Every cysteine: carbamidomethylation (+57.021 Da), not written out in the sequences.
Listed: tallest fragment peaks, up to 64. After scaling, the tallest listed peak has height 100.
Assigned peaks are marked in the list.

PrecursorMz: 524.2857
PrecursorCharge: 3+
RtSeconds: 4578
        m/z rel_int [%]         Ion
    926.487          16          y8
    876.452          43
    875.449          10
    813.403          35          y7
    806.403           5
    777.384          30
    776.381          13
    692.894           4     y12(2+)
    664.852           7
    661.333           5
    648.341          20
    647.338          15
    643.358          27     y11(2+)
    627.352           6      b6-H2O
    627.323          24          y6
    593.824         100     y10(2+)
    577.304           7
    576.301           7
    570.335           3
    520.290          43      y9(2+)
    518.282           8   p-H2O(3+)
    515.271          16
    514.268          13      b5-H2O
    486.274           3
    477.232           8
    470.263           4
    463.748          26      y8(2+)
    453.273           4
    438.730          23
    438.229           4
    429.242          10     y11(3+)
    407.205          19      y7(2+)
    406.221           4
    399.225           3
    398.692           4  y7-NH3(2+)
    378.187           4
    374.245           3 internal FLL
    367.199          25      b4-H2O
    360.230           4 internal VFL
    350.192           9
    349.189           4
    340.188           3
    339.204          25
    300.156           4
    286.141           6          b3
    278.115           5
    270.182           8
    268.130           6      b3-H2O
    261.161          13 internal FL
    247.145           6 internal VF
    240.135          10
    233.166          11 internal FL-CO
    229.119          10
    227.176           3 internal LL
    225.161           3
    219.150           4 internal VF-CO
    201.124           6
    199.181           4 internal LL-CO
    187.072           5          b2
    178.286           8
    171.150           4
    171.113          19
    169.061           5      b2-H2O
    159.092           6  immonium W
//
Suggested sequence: EGVVFLLWGSHAQK
Estimated confidence: 0.99
Chemical formula: C74H111N19O19; Calculated monoisotopic mass: 1569.8304 Da; Error: +3.1 ppm; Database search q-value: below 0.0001; Source protein: Uracil-DNA glycosylase (ung, Q8X444); Position in protein: 157-170; Protein's organism: Escherichia coli; Neutral mass: 1569.835 Da; Residues whose order the peaks leave open: E1-G2, G9-K14

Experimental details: Species sampled: Escherichia coli. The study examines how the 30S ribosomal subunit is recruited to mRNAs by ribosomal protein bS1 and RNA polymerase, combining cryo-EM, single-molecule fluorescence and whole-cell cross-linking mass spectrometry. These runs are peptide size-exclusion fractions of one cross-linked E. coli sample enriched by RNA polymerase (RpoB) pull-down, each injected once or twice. Whole-cell cross-linking of E. coli, RpoB pull-down, digestion, peptide size-exclusion chromatography fractionation; LC-MS/MS on Orbitrap Fusion Lumos. Conditions of this sample: fraction: peptide SEC fraction 10. The digest was prepared with trypsin. Spectra from Orbitrap Fusion Lumos, fragmentation method HCD.